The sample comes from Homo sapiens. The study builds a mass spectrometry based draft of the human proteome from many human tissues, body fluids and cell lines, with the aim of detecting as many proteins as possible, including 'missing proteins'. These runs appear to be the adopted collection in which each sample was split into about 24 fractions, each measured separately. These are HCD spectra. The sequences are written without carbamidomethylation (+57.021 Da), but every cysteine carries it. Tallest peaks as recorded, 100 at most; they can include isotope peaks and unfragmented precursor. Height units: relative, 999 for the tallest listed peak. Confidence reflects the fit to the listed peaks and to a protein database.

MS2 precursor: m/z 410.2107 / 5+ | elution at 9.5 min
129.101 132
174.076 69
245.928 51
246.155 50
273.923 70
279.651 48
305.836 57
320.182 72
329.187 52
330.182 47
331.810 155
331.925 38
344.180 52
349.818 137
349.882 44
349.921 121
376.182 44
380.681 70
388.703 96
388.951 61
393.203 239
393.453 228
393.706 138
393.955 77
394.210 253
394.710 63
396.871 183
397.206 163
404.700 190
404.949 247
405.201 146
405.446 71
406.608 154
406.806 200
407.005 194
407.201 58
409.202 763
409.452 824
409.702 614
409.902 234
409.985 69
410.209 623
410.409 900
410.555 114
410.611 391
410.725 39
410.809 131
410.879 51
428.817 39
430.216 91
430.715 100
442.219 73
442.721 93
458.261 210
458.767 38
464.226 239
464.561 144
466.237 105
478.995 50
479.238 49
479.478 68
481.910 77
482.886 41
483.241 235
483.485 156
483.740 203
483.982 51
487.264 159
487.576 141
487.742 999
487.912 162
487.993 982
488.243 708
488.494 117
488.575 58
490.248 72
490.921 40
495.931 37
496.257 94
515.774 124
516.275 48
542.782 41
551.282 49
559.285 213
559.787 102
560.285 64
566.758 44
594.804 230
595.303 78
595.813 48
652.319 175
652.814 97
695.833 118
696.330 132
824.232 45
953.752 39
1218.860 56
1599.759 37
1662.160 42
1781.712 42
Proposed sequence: VSRDKASDASDKQRQEAR - secure, 99%
Elemental formula: C80H139N31O32
Theoretical neutral mass: 2046.0202 Da
Source protein: Disks large-associated protein 4 (DLGAP4, Q9Y2H0)
Residues the ladder does not order: V1-K5, R14-E16, A17-R18
Peak annotations: y2 at 246.155; y7^3 at 305.836; b6-18^2 at 320.182; b6^2 at 329.187; y5^2 at 330.182; y8^3 at 344.180; y6^2 at 394.210; y6^2 13C at 394.710; y10^3 at 396.871; y10^3 13C at 397.206; prec-18^5 at 406.608; prec-17^5 at 406.806; prec-17^5 13C at 407.005; prec^5 at 410.209; prec^5 13C at 410.409; prec^5 13C2 at 410.611; prec^5 13C3 at 410.809; b8^2 at 430.216; b8^2 13C at 430.715; y7^2 at 458.261; y12^3 at 464.226; y12^3 13C at 464.561; int(SRDK) at 487.264; y13^3 at 487.912; y8^2 at 515.774; y8^2 13C at 516.275; y9^2 at 559.285; y9^2 13C at 559.787; y9^2 13C2 at 560.285; b11^2 at 566.758; y10^2 at 594.804; y10^2 13C at 595.303; y11^2 at 652.319; y11^2 13C at 652.814; y12^2 at 695.833; y12^2 13C at 696.330